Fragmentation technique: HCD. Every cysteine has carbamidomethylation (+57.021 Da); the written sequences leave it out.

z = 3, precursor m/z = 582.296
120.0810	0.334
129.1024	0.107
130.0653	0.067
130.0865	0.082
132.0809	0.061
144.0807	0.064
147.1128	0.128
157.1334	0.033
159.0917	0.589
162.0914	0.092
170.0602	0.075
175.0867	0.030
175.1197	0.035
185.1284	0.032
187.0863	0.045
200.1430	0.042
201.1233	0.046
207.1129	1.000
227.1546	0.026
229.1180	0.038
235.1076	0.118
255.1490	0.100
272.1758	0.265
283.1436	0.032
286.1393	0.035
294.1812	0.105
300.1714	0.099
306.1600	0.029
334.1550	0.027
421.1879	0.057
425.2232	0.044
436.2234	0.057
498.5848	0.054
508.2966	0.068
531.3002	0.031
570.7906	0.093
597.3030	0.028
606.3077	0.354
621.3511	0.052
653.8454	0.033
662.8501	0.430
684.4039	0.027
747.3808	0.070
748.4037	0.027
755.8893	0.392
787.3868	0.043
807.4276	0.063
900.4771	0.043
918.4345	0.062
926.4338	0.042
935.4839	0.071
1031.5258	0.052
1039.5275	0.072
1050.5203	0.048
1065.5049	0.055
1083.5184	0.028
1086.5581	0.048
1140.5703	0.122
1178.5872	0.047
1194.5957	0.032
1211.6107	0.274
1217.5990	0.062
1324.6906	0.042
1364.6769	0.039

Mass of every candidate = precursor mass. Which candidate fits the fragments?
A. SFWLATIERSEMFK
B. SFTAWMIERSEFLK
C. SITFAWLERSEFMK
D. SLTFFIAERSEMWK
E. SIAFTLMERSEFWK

A; SFWLATIERSEMFK. Matching b and y ions: 14 for A, 3 for B, 5 for C, 2 for D and 2 for E.

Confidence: 99%
Fragment annotation: [(120.0810, "imm F"), (129.1024, "y1-18"), (130.0865, "y1-17"), (147.1128, "y1"), (157.1334, "int. LA-28"), (159.0917, "imm W"), (185.1284, "int. LA"), (207.1129, "a2"), (235.1076, "b2"), (272.1758, "int. WL-28"), (294.1812, "y2"), (300.1714, "int. WL"), (306.1600, "int. FW-28"), (334.1550, "int. FW"), (421.1879, "b3"), (425.2232, "y3"), (570.7906, "y9(2+)"), (597.3030, "y10-18(2+)"), (606.3077, "y10(2+)"), (653.8454, "y11-18(2+)"), (662.8501, "y11(2+)"), (747.3808, "y12-17(2+)"), (755.8893, "y12(2+)"), (926.4338, "y7"), (1039.5275, "y8"), (1140.5703, "y9"), (1211.6107, "y10"), (1324.6906, "y11")]